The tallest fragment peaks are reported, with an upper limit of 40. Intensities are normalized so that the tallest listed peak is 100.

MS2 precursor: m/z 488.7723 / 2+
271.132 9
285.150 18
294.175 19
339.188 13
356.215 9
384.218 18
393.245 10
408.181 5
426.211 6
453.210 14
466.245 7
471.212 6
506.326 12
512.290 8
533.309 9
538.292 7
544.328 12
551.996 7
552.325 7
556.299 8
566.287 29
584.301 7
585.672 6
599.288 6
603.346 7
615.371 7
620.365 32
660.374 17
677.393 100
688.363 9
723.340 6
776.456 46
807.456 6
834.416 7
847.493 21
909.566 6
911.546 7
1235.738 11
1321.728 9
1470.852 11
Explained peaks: 271.132 (int. VGN); 285.150 (int. GNI); 294.175 (y2); 384.218 (int. VGNI); 393.245 (y3); 453.210 (b5-H2O); 471.212 (b5); 506.326 (y4); 556.299 (a6); 566.287 (b6-H2O); 584.301 (b6); 603.346 (y5-NH3); 620.365 (y5); 660.374 (y6-NH3); 677.393 (y6); 776.456 (y7); 847.493 (y8)
Best candidate: EAVGNIVKF
How sure: firm
Modified residues: none
Mass error: -9.1 ppm
Cleavages seen: 7 of 8
Protein: Coatomer subunit gamma-1 (COPG1, Q9Y678)
Protein positions: 799-807
Residues whose order the peaks leave open: K8-F9

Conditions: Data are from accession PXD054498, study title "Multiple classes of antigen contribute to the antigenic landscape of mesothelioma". The sample under study is from Homo sapiens. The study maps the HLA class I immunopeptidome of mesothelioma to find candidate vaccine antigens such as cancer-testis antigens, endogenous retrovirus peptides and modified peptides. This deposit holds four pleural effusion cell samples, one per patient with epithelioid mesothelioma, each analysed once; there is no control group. Experimental condition: material: pleural effusion cells; clinical group: epithelioid malignant pleural mesothelioma; extract: HLA class I peptides (W6/32 immunoprecipitation). There was no protease digestion in this experiment. Instrument of acquisition: Bruker Daltonics timsTOF series.